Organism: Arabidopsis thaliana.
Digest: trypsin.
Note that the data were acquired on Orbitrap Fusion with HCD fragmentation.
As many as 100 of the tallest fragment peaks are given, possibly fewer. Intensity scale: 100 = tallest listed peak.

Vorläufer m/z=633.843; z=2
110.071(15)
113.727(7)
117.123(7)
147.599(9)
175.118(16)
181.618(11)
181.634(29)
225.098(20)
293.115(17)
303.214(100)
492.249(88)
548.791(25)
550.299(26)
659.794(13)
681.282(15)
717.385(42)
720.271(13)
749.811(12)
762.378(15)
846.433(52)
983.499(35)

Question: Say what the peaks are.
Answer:
175.118: y1 +R
303.214: y2 +K
717.385: y6
846.433: y7 +E
983.499: y8 +H
492.249: y8^2
548.791: y9^2 +L
550.299: b5
110.071: imm. H

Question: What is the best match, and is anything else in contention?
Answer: GILHEGEIDKR 99%

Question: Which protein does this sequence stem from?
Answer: At1g80930/F23A5_23 (At1g80930, Q9SAG7), residues 521 to 531; it is shared, with other genes numbering 2.

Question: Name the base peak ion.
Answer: m/z: 303.214 | Ion: y2 | Description: the last 2 residues (KR), charge 1+